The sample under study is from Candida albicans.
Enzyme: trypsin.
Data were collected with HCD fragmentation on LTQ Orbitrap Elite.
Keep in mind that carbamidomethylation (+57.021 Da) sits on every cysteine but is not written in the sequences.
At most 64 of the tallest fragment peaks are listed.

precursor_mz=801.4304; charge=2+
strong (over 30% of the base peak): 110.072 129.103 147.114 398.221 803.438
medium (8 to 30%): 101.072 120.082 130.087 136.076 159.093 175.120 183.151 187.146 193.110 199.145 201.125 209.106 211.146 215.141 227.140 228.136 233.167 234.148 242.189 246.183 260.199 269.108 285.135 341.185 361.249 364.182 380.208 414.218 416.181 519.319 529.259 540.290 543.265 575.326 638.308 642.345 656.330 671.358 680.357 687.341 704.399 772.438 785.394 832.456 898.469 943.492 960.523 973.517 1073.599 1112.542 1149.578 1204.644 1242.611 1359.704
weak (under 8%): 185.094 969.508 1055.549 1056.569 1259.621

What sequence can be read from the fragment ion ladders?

The neutral mass calculated from the precursor m/z 801.4304 and charge 2+ is 1600.846 Da.

y ladder as read from the C-terminus, with water plus a proton (19.018) as the base:
y1 147.114: +128.096 = K
y2 260.199: +113.085 = L/I
y3 361.249: +101.050 = T
y5 519.319: +158.070 = a gap that fits A + S, or G + T (order open)
y7 704.399: +185.080 = a gap that fits A + N, or G + Q (order open)
y8 832.456: +128.057 = Q
y9 960.523: +128.067 = Q
y10 1073.599: +113.076 = L/I
y11 1204.644: +131.045 = M
Remaining mass between the last y ion and MH+: 397.21 = an unread stretch

Series: b; read from: N-terminus; start: a proton (1.007):
b 398.221: +397.214 = an unread stretch
b 529.259: +131.038 = M
b 642.345: +113.086 = L/I
b 898.469: +256.124 = a mass that would fit Q + Q
b 969.508: +71.039 = A

From b 969.508, y 519.319 and the neutral mass: 114.03 = N

These singly charged ions give only part of the sequence: (397.214 Da)MLQQAN(158.070 Da)TLK. Any L could be I.

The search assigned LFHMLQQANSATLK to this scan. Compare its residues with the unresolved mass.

LFH accounts for the 397.214 gap (calc. 397.211).
SA accounts for the 158.070 gap (calc. 158.069).
Calculated mass 1600.840 Da; observed 1600.846 Da.

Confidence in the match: firm, 99%
Ion assignments: 101.072 (imm Q); 110.072 (imm H); 120.082 (imm F); 129.103 (y1-H2O); 130.087 (y1-NH3); 147.114 (y1); 187.146 (TL-CO internal); 215.141 (TL internal); 233.167 (a2); 242.189 (y2-H2O); 260.199 (y2); 269.108 (HM internal); 285.135 (FH internal); 361.249 (y3); 380.208 (b3-H2O); 398.221 (b3); 416.181 (FHM internal); 519.319 (y5); 529.259 (b4); 642.345 (b5); 671.358 (y12^2+); 704.399 (y7); 832.456 (y8); 898.469 (b7); 943.492 (y9-NH3); 960.523 (y9); 969.508 (b8); 1056.569 (y10-NH3); 1073.599 (y10); 1204.644 (y11)